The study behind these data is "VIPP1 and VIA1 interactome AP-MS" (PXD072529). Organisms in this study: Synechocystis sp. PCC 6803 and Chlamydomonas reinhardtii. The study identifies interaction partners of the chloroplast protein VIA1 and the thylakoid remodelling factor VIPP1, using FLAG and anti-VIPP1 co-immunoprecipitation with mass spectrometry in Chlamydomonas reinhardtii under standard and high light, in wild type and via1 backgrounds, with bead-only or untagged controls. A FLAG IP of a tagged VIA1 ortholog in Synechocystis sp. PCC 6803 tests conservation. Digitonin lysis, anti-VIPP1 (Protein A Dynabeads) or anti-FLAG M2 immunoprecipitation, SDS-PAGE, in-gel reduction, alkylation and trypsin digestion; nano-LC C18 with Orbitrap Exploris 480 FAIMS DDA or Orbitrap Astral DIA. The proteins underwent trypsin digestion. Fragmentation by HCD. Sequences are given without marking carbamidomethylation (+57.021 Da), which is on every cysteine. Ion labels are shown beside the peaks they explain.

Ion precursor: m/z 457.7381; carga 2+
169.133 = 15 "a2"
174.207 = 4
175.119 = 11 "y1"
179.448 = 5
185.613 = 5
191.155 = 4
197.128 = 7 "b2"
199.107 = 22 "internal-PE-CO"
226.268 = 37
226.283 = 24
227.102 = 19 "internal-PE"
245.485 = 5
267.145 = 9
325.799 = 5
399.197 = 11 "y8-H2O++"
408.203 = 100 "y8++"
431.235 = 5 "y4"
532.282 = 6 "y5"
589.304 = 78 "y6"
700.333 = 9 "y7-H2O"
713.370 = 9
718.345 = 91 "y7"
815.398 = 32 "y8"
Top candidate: VPEGTNAAR (99%)
PTMs: none | Formula: C37H63N13O14 | Calculated mass: 913.4617 Da | Error: -0.1 ppm | Share of listed intensity explained: 79% | Bonds covered: 6 of 8 | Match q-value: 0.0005 | From protein: UDP-3-O-acyl-N-acetylglucosamine deacetylase (CHLRE_16g653350v5, A0A2K3CSZ9)